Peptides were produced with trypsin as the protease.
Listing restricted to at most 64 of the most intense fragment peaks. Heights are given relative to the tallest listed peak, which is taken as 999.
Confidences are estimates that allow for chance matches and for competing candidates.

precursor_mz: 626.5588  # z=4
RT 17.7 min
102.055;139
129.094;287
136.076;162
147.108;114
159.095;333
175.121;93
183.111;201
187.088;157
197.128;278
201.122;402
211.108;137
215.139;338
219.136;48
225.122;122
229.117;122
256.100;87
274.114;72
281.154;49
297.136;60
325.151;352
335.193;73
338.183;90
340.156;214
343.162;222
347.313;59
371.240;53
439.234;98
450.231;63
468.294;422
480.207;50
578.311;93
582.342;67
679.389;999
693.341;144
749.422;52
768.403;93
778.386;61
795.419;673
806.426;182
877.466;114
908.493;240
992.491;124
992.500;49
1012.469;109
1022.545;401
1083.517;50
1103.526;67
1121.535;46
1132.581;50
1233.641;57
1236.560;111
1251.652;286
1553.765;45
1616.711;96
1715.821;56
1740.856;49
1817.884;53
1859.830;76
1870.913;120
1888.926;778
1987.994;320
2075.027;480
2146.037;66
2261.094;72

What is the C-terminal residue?
Lysine (K).

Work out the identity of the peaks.
335.193: y3 +STK
578.311: y5 +KD
693.341: y6 +D
806.426: y7 +L
877.466: y8 +A
439.234: y8^2+
992.491: y9 +D
1121.535: y10 +E
1236.560: y11 +D
1817.884: y17
1888.926: y18 +A
1987.994: y19 +V
2075.027: y20 +S
2261.094: y22 +DA
159.095: y3-18^2+
1103.526: y10-18
1870.913: y18-18
225.122: b2-18
102.055: a1
215.139: a2

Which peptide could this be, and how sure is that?
EIDASVATRPAGVDEDALDKDSTK, probability 99%
Further peaks fit a co-eluting peptide: EVNLDPNPPVR/2 at m/z 625.33, with y1 175.121, b2 229.117, b3 343.162, y3 371.240, y4 468.294, y6 679.389